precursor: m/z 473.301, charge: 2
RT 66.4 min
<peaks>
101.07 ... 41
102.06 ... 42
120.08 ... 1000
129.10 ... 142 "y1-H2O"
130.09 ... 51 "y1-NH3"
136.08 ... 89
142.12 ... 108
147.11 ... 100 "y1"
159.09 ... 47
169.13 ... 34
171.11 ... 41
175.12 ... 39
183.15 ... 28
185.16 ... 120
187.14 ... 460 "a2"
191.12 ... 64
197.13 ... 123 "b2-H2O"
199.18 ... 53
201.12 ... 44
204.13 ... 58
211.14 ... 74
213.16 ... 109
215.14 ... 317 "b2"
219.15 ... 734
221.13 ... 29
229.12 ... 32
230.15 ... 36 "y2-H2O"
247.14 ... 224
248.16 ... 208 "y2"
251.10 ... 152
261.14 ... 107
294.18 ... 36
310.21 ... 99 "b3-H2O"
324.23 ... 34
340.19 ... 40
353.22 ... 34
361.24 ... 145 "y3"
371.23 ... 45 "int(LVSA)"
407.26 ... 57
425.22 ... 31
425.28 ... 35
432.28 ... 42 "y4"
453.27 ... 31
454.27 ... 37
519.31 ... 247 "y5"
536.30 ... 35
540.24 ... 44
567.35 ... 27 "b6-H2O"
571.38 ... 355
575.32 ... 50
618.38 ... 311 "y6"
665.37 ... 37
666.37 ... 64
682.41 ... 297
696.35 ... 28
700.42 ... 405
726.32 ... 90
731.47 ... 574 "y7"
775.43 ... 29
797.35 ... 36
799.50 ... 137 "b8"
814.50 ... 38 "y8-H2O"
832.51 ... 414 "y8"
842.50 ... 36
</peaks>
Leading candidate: ITLVSALTK, probability 0.99
Modifications: none; Formula: C43H80N10O13; Calculated monoisotopic mass: 944.5906 Da; Matched intensity: 41%; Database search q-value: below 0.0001; Precursor neutral mass: 944.587 Da; Order taken from the database: none

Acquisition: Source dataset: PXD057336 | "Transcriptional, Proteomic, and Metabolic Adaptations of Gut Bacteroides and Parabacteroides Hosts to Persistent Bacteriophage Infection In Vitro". Proteolysis: trypsin. The spectra come from Orbitrap Exploris 480, and fragmentation was by HCD.